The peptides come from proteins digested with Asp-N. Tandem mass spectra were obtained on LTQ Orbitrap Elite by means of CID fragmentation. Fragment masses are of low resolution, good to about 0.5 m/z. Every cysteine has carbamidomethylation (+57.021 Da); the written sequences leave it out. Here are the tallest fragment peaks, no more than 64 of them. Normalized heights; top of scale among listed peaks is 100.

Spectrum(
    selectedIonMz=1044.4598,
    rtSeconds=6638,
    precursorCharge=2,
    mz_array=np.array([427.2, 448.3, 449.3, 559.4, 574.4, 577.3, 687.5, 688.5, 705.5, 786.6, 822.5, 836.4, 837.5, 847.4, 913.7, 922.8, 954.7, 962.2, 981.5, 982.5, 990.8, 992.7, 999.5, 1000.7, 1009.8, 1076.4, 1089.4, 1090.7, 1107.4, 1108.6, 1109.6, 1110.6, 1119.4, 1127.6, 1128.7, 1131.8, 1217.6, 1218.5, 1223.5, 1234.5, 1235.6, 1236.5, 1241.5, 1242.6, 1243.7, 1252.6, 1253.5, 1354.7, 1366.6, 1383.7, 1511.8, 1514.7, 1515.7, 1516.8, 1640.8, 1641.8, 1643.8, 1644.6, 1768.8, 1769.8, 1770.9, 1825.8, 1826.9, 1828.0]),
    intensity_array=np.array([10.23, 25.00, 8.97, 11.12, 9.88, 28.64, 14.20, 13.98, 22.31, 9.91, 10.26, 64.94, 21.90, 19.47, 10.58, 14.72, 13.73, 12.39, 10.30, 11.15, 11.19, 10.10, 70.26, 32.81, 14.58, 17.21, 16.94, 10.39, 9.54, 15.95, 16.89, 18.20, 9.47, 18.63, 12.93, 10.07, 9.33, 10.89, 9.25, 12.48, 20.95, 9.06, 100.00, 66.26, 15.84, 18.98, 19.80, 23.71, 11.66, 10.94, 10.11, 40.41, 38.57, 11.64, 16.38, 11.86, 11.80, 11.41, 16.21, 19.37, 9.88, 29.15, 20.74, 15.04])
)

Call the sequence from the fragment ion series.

The precursor is at m/z 1044.4598, its charge is 2+, and its neutral mass is 2086.905 Da.

For the y series, read from the C-terminus and start from water plus a proton (19.018):
y? 448.3: +429.3 = a gap (residues unknown)
y? 577.3: +129.0 = E
y? 705.5: +128.2 = K/Q
y? 836.4: +130.9 = M
y? 999.5: +163.1 = Y
y? 1127.6: +128.1 = K/Q
y? 1241.5: +113.9 = N
y? 1354.7: +113.2 = L/I
y? 1514.7: +160.0 = C(+57.02)
y? 1643.8: +129.1 = E
Step from the last y ion to MH+: 444.1 = a gap (residues unknown)

b ladder as read from the N-terminus, with a proton (1.007) as the base:
b? 574.4: +573.4 = a gap (residues unknown)
b? 847.4: +273.0 = maybe C(+57.02) + L/I, or S + W; order not shown
b? 1089.4: +242.0 = maybe E + L/I, or K/Q + N; order not shown
b? 1252.6: +163.2 = Y
b? 1383.7: +131.1 = M
b? 1511.8: +128.1 = K/Q
b? 1640.8: +129.0 = E
b? 1768.8: +128.0 = K/Q
b? 1825.8: +57.0 = G
End of the b ladder to MH+ - H2O: 244.1 = maybe D + E, or F + P, or L/I + M, or M(+15.99) + P; order not shown

These steps get as far as {444.1}ECLN(K/Q)YM(K/Q)E(K/Q)G{244.1}, leaving the gaps open. Any L could be I.

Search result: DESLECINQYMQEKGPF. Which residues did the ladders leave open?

DESL accounts for the 444.1 gap (calc. 444.186).
PF accounts for the 244.1 gap (calc. 244.121).
The peptide's calculated mass is 2086.898 Da.

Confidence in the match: 0.99
Fragment ions: b4-H2O (427.2); y4 (448.3); y4 isotope (449.3); y5-H2O (559.4); b5 (574.4); y5 (577.3); y6 (705.5); y13^2+ (822.5); y7 (836.4); y7 isotope (837.5); b7 (847.4); y8-H2O (981.5); y8 (999.5); b9 (1089.4); y9-H2O (1109.6); y9 (1127.6); y9 isotope (1128.7); b10-H2O (1234.5); b10-NH3 (1235.6); b10-NH3 isotope (1236.5); y10 (1241.5); y10 isotope (1242.6); b10 (1252.6); y11 (1354.7); b11-NH3 (1366.6); b11 (1383.7); b12 (1511.8); y12 (1514.7); y12 isotope (1515.7); b13 (1640.8); b13 isotope (1641.8); y13 (1643.8); y13 isotope (1644.6); b14 (1768.8); b14 isotope (1769.8); b15 (1825.8)